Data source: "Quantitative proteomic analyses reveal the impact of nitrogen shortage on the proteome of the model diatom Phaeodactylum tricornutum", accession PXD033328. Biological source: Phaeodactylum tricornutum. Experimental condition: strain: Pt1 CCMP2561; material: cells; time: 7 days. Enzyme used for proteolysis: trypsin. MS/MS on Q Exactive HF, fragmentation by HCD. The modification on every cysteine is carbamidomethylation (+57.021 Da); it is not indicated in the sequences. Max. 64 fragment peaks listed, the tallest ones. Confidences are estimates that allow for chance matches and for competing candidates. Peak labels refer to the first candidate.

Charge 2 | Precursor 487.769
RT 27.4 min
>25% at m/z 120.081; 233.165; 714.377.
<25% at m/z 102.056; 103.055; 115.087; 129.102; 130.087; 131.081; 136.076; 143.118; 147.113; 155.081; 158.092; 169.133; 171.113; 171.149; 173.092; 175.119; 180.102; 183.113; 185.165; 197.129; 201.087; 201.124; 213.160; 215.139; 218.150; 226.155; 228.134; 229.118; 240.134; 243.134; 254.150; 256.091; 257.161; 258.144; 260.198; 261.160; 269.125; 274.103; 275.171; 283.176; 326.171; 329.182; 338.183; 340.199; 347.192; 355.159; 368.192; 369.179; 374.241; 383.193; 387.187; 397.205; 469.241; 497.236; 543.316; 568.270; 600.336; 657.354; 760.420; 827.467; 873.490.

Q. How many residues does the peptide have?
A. Number of residues: 10.

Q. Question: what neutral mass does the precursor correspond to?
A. 973.523 Da; that is (m/z − 1.00728) times 2.

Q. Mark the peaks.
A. 102.06 -> Imm-E; 120.08 -> Imm-F; 129.10 -> y1-H2O; 130.09 -> y1-NH3; 143.12 -> int(LG-CO); 147.11 -> y1; 155.08 -> int(GP); 169.13 -> int(PV-CO); 171.11 -> int(LG); 173.09 -> int(EA-CO); 197.13 -> int(PV); 201.09 -> int(EA); 201.12 -> y2-NH3; 218.15 -> y2; 228.13 -> int(LGG); 229.12 -> int(VE); 233.17 -> a2; 254.15 -> int(GPV); 261.16 -> b2; 269.13 -> int(GGGP); 326.17 -> int(PVE); 329.18 -> y7 2+; 347.19 -> y3; 383.19 -> int(GPVE); 543.32 -> y5; 600.34 -> y6; 657.35 -> y7; 714.38 -> y8; 827.47 -> y9

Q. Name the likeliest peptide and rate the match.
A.
#1 FLGGGPVEAK (99%)

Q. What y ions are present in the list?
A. y1, y2, y3, y5, y6, y7, y8 and y9.

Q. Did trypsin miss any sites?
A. It has none.